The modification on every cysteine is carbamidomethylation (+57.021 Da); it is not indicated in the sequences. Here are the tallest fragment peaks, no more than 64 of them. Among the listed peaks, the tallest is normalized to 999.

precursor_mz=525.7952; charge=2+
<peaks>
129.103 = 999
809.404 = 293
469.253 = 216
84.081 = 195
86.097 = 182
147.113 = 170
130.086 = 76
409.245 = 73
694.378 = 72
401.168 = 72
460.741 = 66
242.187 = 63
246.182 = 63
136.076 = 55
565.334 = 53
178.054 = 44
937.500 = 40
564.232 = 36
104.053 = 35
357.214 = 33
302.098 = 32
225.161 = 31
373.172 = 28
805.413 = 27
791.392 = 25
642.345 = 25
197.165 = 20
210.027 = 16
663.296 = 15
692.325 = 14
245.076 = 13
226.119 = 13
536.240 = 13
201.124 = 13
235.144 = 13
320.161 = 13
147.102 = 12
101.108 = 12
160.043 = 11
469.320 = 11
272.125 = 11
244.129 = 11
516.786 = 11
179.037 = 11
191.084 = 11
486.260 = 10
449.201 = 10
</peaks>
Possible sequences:
1) LKDEGVYVK [high]
Modifications: none
Elemental formula: C48H79N11O15
Calculated monoisotopic mass: 1049.5757 Da
Error: +0.1 ppm
Explained intensity: 91%
Cleavages seen: 7 of 8
Protein match: Putative pyridoxal phosphate-dependent acyltransferase (SAV0550, P60121)
Explained peaks: y1 = 147.11, y2 = 246.18, y3 = 409.25, y5 = 565.33, y6 = 694.38, y7 = 809.40, y8 = 937.50, y8^2 = 469.25, b2 = 242.19, b3 = 357.21, b4 = 486.26, b6 = 642.35, b7 = 805.41, y1-18 = 129.10, y1-17 = 130.09, y7-18 = 791.39, y8-17^2 = 460.74, b2-17 = 225.16, prec-18^2 = 516.79, int. KD = 244.13, int. DE = 245.08, int. DEG = 302.10, int. GVY = 320.16, int. KDE = 373.17, int. DEGV = 401.17, int. EGVY = 449.20, imm K-17 = 84.08, imm L/I = 86.10, imm K = 101.11, imm Y = 136.08

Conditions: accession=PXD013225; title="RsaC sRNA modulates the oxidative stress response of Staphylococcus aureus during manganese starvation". This sample is of Staphylococcus aureus origin. Conditions of this sample: material: cytoplasmic proteins; method: label-free nanoLC-MS/MS. The digest was prepared with trypsin.